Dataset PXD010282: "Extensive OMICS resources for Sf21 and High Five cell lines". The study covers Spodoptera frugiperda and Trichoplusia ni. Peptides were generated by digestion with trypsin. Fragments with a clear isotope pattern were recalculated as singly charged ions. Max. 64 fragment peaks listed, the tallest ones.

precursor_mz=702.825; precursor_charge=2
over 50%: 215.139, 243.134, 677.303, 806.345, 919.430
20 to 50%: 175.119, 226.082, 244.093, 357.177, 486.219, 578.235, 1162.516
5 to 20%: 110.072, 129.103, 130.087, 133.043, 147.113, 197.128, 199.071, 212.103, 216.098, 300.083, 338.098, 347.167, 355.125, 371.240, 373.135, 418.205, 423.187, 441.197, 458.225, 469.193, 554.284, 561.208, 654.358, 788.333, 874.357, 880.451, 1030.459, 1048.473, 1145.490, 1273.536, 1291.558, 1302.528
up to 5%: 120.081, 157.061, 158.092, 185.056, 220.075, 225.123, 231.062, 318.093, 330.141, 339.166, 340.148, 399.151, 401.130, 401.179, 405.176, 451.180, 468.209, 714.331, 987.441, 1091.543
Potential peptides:
- IENEIEVC(cam)AGDR (prob. 99%)
Modifications: carbamidomethylation on C8
Molecular formula: C56H93N17O23S
Monoisotopic mass: 1403.6351 Da
Intensity explained: 81%
Cleavages seen: 10 of 11
Residues whose order the peaks leave open: G10-D11
What each peak is:
- immonium C(cam), 133.04
- y1-NH3, 158.09
- y1, 175.12
- a2, 215.14
- int(EN-CO), 216.10
- b2-H2O, 225.12
- int(EN-H2O), 226.08
- b2, 243.13
- int(EN), 244.09
- y3-NH3, 330.14
- b3-H2O, 339.17
- b3-NH3, 340.15
- y3, 347.17
- int(ENE-H2O), 355.13
- b3, 357.18
- int(ENE), 373.14
- y4-NH3, 401.18
- y4, 418.21
- a4, 458.23
- b4-H2O, 468.21
- b4-NH3, 469.19
- b4, 486.22
- y5-NH3, 561.21
- y5, 578.24
- y6, 677.30
- y7-H2O, 788.33
- y7, 806.35
- y8, 919.43
- b8, 987.44
- y9-H2O, 1030.46
- y9, 1048.47
- y10-NH3, 1145.49
- y10, 1162.52
- y11-H2O, 1273.54
- y11, 1291.56